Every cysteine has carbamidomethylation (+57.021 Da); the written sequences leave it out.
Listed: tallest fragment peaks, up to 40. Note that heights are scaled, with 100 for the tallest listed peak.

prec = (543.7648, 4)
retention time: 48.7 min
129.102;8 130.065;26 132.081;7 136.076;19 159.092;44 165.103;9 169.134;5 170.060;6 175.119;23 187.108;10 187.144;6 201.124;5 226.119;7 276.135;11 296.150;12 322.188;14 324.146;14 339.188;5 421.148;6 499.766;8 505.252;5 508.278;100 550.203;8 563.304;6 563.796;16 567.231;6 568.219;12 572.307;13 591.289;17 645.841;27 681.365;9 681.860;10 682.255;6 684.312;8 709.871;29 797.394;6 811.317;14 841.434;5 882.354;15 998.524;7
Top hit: HWN(deam)EWGAFQPQMQSLRR (95%)
Mods: deamidation on N3
Formula: C97H138N30O26S
Backbone bonds with an ion: 8 of 16
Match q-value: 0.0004
Measured neutral mass: 2171.030 Da
Residues the ladder does not order: H1-W2, N3-E4, P10-R16
Marked peaks: imm(W) at 159.092 | y1 at 175.119 | internal SL at 201.124 | internal QP at 226.119 | internal FQ at 276.135 | a2 at 296.150 | b2 at 324.146 | y8 3+ at 339.188 | y8-NH3 2+ at 499.766 | y8 2+ at 508.278 | b4-H2O at 550.203 | y9-H2O 2+ at 563.304 | y9-NH3 2+ at 563.796 | b4 at 568.219 | y9 2+ at 572.307 | y10 2+ at 645.841 | y11 2+ at 681.365 | y11 2+ iso1 at 681.860 | y12 2+ at 709.871 | b6 at 811.317 | b7 at 882.354 | y8-NH3 at 998.524

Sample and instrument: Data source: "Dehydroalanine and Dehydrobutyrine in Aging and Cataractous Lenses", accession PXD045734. Species of origin: Homo sapiens. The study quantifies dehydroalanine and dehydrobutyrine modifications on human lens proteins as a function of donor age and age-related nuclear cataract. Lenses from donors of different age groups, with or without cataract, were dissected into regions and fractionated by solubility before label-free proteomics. Sample details: material: lens fiber cells; extract: urea-insoluble fraction; lens region: inner nucleus. Digestion enzyme: trypsin. Acquisition details: instrument Q Exactive, fragmentation HCD.